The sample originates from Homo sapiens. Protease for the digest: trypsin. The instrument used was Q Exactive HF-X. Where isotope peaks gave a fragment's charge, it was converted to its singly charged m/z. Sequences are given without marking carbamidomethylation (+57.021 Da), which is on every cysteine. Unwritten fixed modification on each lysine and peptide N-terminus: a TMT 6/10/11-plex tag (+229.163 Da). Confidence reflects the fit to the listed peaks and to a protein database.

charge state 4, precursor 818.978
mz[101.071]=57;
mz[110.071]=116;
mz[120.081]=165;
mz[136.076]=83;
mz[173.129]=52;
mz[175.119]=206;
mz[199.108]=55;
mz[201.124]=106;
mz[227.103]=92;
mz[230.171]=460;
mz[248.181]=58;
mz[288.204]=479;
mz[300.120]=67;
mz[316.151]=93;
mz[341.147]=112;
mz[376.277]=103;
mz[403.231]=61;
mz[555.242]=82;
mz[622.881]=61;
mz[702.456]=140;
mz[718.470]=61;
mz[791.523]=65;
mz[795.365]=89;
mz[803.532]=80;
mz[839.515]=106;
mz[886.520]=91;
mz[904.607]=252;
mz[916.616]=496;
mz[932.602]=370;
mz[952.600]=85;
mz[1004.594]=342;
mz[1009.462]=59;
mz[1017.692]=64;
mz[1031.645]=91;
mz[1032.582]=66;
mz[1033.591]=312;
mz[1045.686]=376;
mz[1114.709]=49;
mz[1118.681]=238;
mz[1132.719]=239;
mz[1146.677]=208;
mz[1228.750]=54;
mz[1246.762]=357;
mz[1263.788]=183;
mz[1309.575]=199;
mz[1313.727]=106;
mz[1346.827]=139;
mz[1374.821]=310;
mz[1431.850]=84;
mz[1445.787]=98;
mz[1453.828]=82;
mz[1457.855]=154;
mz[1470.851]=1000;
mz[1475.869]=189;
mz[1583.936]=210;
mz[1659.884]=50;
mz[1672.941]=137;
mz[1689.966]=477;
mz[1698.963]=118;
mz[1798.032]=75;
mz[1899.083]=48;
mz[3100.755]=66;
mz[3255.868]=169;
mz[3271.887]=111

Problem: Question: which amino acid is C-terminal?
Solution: Arginine (R)

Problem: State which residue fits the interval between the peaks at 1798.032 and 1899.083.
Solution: Gap of 101.051 observed, consistent with residue mass 101.048 for threonine (T).

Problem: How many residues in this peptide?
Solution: Residues: 23.

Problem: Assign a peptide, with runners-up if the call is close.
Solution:
1. MKTILSNQTVDIPENVDITLKGR, probability 0.99

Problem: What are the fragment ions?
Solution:
m/z 175.119: y1
m/z 803.532: y5
m/z 916.616: y6
m/z 1031.645: y7
m/z 622.881: y9(2+)
m/z 1470.851: y11
m/z 1583.936: y12
m/z 1698.963: y13
m/z 1798.032: y14
m/z 1899.083: y15
m/z 718.470: b2
m/z 932.602: b4
m/z 1045.686: b5
m/z 1132.719: b6
m/z 1246.762: b7
m/z 1374.821: b8
m/z 1475.869: b9
m/z 1689.966: b11
m/z 1033.591: b22(3+)
m/z 1453.828: y11-17
m/z 1114.709: b6-18
m/z 1228.750: b7-18
m/z 1457.855: b9-18
m/z 1672.941: b11-17
m/z 791.523: a3
m/z 904.607: a4
m/z 1017.692: a5
m/z 1346.827: a8
m/z 173.129: LS-28 internal
m/z 199.108: PE-28 internal
m/z 201.124: LS internal
m/z 227.103: PE internal
m/z 316.151: TVD internal
m/z 341.147: PEN internal
m/z 555.242: PENVD internal
m/z 101.071: imm Q
m/z 230.171: intact tag